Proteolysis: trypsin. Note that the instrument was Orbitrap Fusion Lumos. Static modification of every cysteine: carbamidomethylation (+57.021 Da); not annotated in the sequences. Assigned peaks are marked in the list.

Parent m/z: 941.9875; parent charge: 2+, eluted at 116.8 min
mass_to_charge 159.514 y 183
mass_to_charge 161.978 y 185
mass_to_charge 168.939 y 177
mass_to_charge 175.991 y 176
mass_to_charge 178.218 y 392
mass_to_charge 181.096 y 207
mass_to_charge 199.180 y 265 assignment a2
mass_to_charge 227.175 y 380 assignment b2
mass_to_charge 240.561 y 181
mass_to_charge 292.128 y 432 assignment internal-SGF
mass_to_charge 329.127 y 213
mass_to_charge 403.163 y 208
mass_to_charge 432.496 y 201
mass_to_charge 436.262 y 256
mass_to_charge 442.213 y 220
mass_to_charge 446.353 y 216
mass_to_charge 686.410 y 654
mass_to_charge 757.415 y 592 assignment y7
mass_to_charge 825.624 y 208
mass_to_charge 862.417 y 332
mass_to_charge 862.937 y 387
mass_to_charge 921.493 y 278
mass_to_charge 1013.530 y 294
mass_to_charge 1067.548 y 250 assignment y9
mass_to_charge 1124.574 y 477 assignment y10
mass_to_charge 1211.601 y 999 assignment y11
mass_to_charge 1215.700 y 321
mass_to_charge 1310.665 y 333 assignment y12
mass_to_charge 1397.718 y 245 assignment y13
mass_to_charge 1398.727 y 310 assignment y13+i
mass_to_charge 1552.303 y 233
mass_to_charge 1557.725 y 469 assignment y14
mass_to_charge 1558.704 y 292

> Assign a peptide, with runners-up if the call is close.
{"LLVCSVSGFYPGSIEVR": "secure"}

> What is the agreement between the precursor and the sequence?
Expected m/z 941.9902; deviation -2.9 ppm.

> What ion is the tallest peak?
The signal at m/z 1211.601 corresponds to y11, namely the last 11 residues (SGFYPGSIEVR), charge 1+.